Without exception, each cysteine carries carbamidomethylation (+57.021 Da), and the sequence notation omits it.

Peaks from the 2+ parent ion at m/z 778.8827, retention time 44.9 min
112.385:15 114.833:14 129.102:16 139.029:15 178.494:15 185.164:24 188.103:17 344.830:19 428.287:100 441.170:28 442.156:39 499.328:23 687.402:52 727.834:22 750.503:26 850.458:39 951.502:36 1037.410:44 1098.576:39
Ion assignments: y1-H2O = 129.102 | a2 = 188.103 | y4 = 428.287 | b5-H2O = 441.170 | b5-NH3 = 442.156 | y5 = 499.328 | y7 = 687.402 | y8 = 850.458 | y9 = 951.502 | y10 = 1098.576
Rank 1: QSGADFTYSTAPIAK
Confidence: strong, 90%
Alternatives: none close
Chemical formula: C69H105N17O24
Stretches of unproven order: Q1-D5, S9-T10, P12-K15

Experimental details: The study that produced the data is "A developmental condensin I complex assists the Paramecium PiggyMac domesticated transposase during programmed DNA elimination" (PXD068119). The sample was taken from Paramecium tetraurelia. The enzyme used for digestion was trypsin. The measurements were made on timsTOF Pro 2.